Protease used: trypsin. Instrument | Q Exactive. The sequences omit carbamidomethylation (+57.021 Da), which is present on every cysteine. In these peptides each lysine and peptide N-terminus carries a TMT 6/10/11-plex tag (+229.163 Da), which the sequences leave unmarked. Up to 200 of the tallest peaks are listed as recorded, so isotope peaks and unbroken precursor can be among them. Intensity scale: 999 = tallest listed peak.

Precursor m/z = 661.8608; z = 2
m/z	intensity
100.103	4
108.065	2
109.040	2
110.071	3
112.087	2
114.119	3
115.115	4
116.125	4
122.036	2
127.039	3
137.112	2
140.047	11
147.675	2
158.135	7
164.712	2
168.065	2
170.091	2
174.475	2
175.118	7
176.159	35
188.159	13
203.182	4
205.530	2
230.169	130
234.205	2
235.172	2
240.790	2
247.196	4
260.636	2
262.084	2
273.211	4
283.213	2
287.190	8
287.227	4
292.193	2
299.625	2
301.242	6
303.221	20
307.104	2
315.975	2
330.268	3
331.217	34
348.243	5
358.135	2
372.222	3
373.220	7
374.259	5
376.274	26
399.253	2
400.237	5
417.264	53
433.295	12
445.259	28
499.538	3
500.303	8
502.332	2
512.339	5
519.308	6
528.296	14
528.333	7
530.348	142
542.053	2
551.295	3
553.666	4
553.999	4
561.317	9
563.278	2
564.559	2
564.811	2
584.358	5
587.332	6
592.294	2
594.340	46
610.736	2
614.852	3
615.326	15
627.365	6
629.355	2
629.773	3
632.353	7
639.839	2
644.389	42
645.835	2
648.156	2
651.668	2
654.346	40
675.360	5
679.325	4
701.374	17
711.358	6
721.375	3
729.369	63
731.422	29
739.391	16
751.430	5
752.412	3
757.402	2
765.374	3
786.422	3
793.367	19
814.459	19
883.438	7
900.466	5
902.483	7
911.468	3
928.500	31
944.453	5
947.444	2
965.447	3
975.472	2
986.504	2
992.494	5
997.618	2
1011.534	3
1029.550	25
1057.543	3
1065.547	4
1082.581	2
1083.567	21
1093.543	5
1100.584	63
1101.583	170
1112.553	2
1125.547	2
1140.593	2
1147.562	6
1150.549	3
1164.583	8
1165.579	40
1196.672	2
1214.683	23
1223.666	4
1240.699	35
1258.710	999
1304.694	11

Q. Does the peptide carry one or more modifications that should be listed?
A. Yes. Reportable: oxidation on M3.

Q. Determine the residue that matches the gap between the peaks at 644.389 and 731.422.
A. The spacing of 87.033 matches serine (S), whose residue mass is 87.032.

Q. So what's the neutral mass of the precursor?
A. 1321.707 Da, i.e. (m/z − 1.00728) × 2.

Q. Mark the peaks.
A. 376.27: y1 +K; 433.30: y2 +G; 530.35: y3 +P; 644.39: y4 +N; 731.42: y5 +S; 992.49: y7 +NM[+15.9949]; 331.22: b1 +T; 445.26: b2 +N; 592.29: b3 +M[+15.9949]; 679.33: b4 +S; 793.37: b5 +N; 947.44: b7 +PG; 512.34: y3-H2O; 627.37: y4-NH3; 814.46: y6-CH4SO; 928.50: y7-CH4SO; 975.47: y7-NH3; 528.30: b3-CH4SO; 615.33: b4-CH4SO; 729.37: b5-CH4SO; 883.44: b7-CH4SO; 303.22: a1; 417.26: a2; 765.37: a5; 230.17: whole tag

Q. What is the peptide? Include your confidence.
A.
- TNM[+15.9949]SNPGK: 0.99